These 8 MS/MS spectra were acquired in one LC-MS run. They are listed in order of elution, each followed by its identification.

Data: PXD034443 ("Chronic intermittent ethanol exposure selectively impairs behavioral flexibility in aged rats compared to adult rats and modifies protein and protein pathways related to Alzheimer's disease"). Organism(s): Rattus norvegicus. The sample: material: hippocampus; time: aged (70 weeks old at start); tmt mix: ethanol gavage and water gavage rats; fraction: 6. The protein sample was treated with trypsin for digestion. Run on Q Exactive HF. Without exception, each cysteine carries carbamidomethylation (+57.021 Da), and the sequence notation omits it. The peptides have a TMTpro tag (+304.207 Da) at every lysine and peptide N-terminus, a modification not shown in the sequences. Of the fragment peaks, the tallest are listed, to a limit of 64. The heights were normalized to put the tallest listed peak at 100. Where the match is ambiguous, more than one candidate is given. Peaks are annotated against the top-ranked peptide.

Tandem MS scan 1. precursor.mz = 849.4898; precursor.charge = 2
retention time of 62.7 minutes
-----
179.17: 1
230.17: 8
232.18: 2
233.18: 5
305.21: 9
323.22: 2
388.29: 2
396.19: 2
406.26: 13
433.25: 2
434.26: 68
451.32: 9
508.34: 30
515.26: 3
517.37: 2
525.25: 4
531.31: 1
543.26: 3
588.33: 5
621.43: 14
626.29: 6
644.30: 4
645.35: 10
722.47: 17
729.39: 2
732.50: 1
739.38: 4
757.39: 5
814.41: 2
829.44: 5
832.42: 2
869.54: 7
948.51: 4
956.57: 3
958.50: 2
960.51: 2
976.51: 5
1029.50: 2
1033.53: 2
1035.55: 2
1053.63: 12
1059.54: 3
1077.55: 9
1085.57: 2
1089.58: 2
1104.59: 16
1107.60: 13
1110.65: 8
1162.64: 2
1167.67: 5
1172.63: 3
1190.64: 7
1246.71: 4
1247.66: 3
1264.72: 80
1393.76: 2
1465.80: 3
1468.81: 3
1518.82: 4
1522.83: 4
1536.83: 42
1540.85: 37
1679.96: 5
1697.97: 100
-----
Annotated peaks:
m/z 451.32: y1
m/z 508.34: y2
m/z 621.43: y3
m/z 722.47: y4
m/z 869.54: y5
m/z 956.57: y6
m/z 1053.63: y7
m/z 1110.65: y8
m/z 1167.67: y9
m/z 1264.72: y10
m/z 434.26: b1
m/z 531.31: b2
m/z 588.33: b3
m/z 645.35: b4
m/z 829.44: b6
m/z 976.51: b7
m/z 1077.55: b8
m/z 1190.64: b9
m/z 1247.66: b10
m/z 1246.71: y10-H2O
m/z 958.50: b7-H2O
m/z 1059.54: b8-H2O
m/z 1172.63: b9-H2O
m/z 406.26: a1
m/z 948.51: a7
m/z 1162.64: a9
m/z 1697.97: precursor
m/z 396.19: int(PGGPS)
m/z 543.26: int(PGGPSF)
m/z 305.21: whole tag
Top hit: EPGGPSFTIGK (prob. 99%)

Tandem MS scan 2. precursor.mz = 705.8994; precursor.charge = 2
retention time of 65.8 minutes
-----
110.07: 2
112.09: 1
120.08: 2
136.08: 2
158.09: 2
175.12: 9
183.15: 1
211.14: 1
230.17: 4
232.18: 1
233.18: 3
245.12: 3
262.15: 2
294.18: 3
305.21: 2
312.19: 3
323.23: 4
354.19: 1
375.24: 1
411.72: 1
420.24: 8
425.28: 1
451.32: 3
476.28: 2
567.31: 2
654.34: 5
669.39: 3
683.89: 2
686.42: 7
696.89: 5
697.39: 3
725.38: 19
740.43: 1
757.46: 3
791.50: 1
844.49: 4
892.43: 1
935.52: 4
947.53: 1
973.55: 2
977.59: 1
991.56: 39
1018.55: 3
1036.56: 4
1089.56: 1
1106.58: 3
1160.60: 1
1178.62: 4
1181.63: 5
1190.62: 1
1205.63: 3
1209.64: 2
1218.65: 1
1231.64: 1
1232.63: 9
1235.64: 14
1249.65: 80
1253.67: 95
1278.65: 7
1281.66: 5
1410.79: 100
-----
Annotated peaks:
m/z 175.12: y1
m/z 262.15: y2
m/z 375.24: y3
m/z 476.28: y4
m/z 686.42: y6
m/z 757.46: y7
m/z 844.49: y8
m/z 991.56: y9
m/z 420.24: b1
m/z 567.31: b2
m/z 654.34: b3
m/z 725.38: b4
m/z 935.52: b6
m/z 1036.56: b7
m/z 158.09: y1-NH3
m/z 245.12: y2-NH3
m/z 669.39: y6-NH3
m/z 740.43: y7-NH3
m/z 973.55: y9-H2O
m/z 1018.55: b7-H2O
m/z 696.89: precursor-H2O²⁺
m/z 697.39: precursor-NH3²⁺
m/z 1410.79: precursor
m/z 294.18: int(PLT-H2O)
m/z 312.19: int(PLT)
m/z 425.28: int(PLTI)
m/z 112.09: imm(R-NH3)
m/z 120.08: imm(F)
m/z 305.21: whole tag
Top hit: DFSAPLTISR (prob. 99%)

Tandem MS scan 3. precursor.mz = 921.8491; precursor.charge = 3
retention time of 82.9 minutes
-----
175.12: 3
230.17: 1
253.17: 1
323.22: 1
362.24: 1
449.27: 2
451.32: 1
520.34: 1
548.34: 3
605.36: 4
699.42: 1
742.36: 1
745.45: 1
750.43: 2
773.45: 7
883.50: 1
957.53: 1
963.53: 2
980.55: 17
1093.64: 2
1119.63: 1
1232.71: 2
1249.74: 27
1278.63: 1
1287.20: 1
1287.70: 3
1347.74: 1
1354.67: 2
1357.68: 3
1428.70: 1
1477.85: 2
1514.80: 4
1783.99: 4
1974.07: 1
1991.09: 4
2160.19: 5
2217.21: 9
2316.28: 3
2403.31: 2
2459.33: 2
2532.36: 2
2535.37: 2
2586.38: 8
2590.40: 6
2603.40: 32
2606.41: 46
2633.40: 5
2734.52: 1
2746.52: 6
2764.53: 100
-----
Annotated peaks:
m/z 175.12: y1
m/z 699.42: y6
m/z 883.50: y8
m/z 980.55: y9
m/z 1249.74: y11
m/z 1477.85: y13
m/z 1991.09: y18
m/z 362.24: b1
m/z 449.27: b2
m/z 548.34: b3
m/z 605.36: b4
m/z 773.45: b6
m/z 957.53: b8
m/z 1514.80: b13
m/z 1783.99: b15
m/z 963.53: y9-NH3
m/z 1119.63: y10-NH3
m/z 1232.71: y11-NH3
m/z 1347.74: y12-NH3
m/z 1974.07: y18-NH3
m/z 520.34: a3
m/z 745.45: a6
Top hit: GSVGPAPSLSELDLRPPSPINLSR (prob. 99%)

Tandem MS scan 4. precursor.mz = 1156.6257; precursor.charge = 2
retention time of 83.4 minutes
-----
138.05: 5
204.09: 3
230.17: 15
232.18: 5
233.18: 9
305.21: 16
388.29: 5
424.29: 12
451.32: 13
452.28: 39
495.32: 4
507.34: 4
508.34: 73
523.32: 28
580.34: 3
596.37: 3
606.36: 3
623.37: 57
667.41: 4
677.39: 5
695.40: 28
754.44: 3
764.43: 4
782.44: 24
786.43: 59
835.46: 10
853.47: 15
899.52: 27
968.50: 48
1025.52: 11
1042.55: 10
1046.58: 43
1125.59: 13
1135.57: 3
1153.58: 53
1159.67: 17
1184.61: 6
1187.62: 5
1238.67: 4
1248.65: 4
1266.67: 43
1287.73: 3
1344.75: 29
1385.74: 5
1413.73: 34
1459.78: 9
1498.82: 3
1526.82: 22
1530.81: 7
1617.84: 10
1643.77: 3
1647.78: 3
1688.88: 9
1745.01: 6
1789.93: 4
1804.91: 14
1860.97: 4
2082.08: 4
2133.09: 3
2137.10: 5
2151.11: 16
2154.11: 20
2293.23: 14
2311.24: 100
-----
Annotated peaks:
m/z 451.32: y1
m/z 508.34: y2
m/z 623.37: y3
m/z 786.43: y4
m/z 899.52: y5
m/z 1046.58: y6
m/z 1159.67: y7
m/z 1287.73: y8
m/z 1344.75: y9
m/z 1459.78: y10
m/z 1530.81: y11
m/z 1617.84: y12
m/z 1688.88: y13
m/z 1789.93: y14
m/z 1860.97: y15
m/z 452.28: b1
m/z 523.32: b2
m/z 695.40: b4
m/z 782.44: b5
m/z 853.47: b6
m/z 968.50: b7
m/z 1025.52: b8
m/z 1153.58: b9
m/z 1266.67: b10
m/z 1413.73: b11
m/z 1526.82: b12
m/z 1804.91: b14
m/z 606.36: b3-H2O
m/z 677.39: b4-H2O
m/z 764.43: b5-H2O
m/z 835.46: b6-H2O
m/z 1135.57: b9-H2O
m/z 1248.65: b10-H2O
m/z 424.29: a1
m/z 495.32: a2
m/z 596.37: a3
m/z 667.41: a4
m/z 754.44: a5
m/z 1125.59: a9
m/z 1238.67: a10
m/z 1385.74: a11
m/z 1498.82: a12
m/z 305.21: whole tag
Top hit: FATASADGQIFIYDGK (prob. 99%)

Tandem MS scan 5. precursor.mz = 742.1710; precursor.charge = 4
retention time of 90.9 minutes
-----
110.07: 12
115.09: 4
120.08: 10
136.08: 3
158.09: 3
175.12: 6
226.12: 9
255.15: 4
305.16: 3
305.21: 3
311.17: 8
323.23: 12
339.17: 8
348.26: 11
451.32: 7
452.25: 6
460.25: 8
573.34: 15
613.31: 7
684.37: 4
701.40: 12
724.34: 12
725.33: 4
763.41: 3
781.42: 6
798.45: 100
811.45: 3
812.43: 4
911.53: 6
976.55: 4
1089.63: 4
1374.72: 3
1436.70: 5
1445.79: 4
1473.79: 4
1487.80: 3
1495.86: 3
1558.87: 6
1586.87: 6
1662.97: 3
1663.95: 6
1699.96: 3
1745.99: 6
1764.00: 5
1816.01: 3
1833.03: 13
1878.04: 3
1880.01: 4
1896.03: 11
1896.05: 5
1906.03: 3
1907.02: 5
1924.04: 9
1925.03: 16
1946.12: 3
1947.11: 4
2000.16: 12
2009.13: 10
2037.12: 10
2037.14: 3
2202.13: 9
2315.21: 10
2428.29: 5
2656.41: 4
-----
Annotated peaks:
m/z 175.12: y1
m/z 460.25: y4
m/z 573.34: y5
m/z 701.40: y6
m/z 798.45: y7
m/z 911.53: y8
m/z 158.09: y1-NH3
m/z 255.15: y2-NH3
m/z 684.37: y6-NH3
m/z 781.42: y7-NH3
m/z 1662.97: b13-H2O
m/z 1663.95: b13-NH3
m/z 1764.00: b14-H2O
m/z 1924.04: b15-H2O
m/z 1925.03: b15-NH3
m/z 2037.14: b16-H2O
m/z 226.12: int(PQ)
m/z 110.07: imm(H)
m/z 120.08: imm(F)
m/z 305.21: whole tag
Top hit: QGGLLVNFHPSILTCLLPQLTSPR (prob. 90%)

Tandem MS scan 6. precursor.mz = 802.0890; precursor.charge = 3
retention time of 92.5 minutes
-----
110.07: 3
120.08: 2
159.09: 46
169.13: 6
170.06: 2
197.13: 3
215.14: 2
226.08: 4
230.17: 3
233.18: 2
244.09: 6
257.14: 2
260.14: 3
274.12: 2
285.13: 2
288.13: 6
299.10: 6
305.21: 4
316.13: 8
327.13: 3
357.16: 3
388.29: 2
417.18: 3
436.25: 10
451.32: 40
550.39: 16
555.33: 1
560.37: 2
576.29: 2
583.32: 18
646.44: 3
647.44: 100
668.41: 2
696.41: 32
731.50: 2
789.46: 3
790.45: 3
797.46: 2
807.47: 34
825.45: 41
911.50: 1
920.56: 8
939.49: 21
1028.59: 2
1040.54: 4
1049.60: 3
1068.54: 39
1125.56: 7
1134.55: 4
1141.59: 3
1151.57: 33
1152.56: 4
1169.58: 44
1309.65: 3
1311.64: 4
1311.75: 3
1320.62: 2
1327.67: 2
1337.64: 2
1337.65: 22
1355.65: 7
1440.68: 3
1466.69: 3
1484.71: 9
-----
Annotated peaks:
m/z 451.32: y1
m/z 550.39: y2
m/z 647.44: y3
m/z 807.47: y4
m/z 920.56: y5
m/z 1049.60: y6
m/z 436.25: b1
m/z 583.32: b2
m/z 696.41: b3
m/z 825.45: b4
m/z 939.49: b5
m/z 1068.54: b6
m/z 1169.58: b7
m/z 1355.65: b8
m/z 1484.71: b9
m/z 789.46: y4-H2O
m/z 790.45: y4-NH3
m/z 1151.57: b7-H2O
m/z 1152.56: b7-NH3
m/z 1337.65: b8-H2O
m/z 1466.69: b9-H2O
m/z 555.33: a2
m/z 668.41: a3
m/z 797.46: a4
m/z 911.50: a5
m/z 1040.54: a6
m/z 1141.59: a7
m/z 1327.67: a8
m/z 169.13: int(PV-CO)
m/z 197.13: int(PV)
m/z 226.08: int(EN-H2O)
m/z 244.09: int(EN)
m/z 260.14: int(TW-CO)
m/z 274.12: int(LC)
m/z 288.13: int(TW)
m/z 316.13: int(WE)
m/z 357.16: int(CPV)
m/z 417.18: int(ETW)
m/z 120.08: imm(F)
m/z 159.09: imm(W)
m/z 305.21: whole tag
Top hit: MFLENETWELCPVK (prob. 99%)

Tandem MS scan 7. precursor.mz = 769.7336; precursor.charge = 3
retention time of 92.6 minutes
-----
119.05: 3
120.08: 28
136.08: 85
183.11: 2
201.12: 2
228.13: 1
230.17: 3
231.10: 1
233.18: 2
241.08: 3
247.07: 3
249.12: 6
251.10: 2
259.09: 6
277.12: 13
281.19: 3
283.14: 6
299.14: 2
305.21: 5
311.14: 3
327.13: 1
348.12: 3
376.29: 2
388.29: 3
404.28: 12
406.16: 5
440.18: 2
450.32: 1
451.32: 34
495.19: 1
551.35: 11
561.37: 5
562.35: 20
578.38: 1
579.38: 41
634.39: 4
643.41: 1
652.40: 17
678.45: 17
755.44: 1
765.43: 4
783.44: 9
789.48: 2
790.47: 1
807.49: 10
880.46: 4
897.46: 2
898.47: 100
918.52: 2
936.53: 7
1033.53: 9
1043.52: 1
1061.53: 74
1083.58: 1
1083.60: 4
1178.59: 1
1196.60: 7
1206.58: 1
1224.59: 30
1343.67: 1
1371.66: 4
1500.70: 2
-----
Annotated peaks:
m/z 451.32: y1
m/z 579.38: y2
m/z 678.45: y3
m/z 807.49: y4
m/z 936.53: y5
m/z 1083.60: y6
m/z 404.28: b1
m/z 551.35: b2
m/z 652.40: b3
m/z 783.44: b4
m/z 898.47: b5
m/z 1061.53: b6
m/z 1224.59: b7
m/z 1371.66: b8
m/z 1500.70: b9
m/z 561.37: y2-H2O
m/z 562.35: y2-NH3
m/z 789.48: y4-H2O
m/z 790.47: y4-NH3
m/z 918.52: y5-H2O
m/z 634.39: b3-H2O
m/z 765.43: b4-H2O
m/z 880.46: b5-H2O
m/z 1043.52: b6-H2O
m/z 1206.58: b7-H2O
m/z 376.29: a1
m/z 755.44: a4
m/z 1033.53: a6
m/z 1196.60: a7
m/z 1343.67: a8
m/z 228.13: int(VQ)
m/z 231.10: int(EE-CO)
m/z 241.08: int(EE-H2O)
m/z 247.07: int(MD)
m/z 249.12: int(FT)
m/z 259.09: int(EE)
m/z 277.12: int(FE)
m/z 283.14: int(YF-CO)
m/z 299.14: int(YY-CO)
m/z 311.14: int(YF)
m/z 327.13: int(YY)
m/z 348.12: int(TMD)
m/z 406.16: int(FEE)
m/z 440.18: int(YFE)
m/z 495.19: int(FTMD)
m/z 120.08: imm(F)
m/z 136.08: imm(Y)
m/z 305.21: whole tag
Top hit: VFTMDYYFEEVQK (prob. 99%)

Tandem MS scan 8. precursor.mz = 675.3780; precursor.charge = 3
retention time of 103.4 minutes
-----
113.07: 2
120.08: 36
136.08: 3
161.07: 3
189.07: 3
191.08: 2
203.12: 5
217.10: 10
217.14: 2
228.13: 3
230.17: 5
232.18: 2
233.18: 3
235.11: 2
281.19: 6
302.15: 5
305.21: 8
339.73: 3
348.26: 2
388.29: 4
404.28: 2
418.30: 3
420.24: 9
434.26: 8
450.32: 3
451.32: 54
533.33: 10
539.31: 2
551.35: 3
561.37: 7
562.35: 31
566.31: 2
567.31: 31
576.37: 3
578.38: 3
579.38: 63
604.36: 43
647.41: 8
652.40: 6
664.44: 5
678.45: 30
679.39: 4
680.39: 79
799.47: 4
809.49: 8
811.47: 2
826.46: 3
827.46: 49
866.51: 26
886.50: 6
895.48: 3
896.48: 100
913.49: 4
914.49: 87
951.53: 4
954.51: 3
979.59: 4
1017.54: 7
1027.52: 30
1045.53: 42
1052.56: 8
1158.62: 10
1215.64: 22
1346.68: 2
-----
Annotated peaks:
m/z 451.32: y1
m/z 579.38: y2
m/z 678.45: y3
m/z 339.73: y3²⁺
m/z 809.49: y4
m/z 866.51: y5
m/z 979.59: y6
m/z 420.24: b1
m/z 567.31: b2
m/z 680.39: b3
m/z 827.46: b4
m/z 914.49: b5
m/z 1045.53: b6
m/z 1158.62: b7
m/z 1215.64: b8
m/z 1346.68: b9
m/z 561.37: y2-H2O
m/z 562.35: y2-NH3
m/z 896.48: b5-H2O
m/z 1027.52: b6-H2O
m/z 539.31: a2
m/z 652.40: a3
m/z 799.47: a4
m/z 886.50: a5
m/z 1017.54: a6
m/z 161.07: int(GM-CO)
m/z 189.07: int(GM)
m/z 217.10: int(FS-H2O)
m/z 228.13: int(VQ)
m/z 235.11: int(FS)
m/z 302.15: int(MLG)
m/z 120.08: imm(F)
m/z 305.21: whole tag
Top hit: DFIFSMLGMVQK (prob. 99%)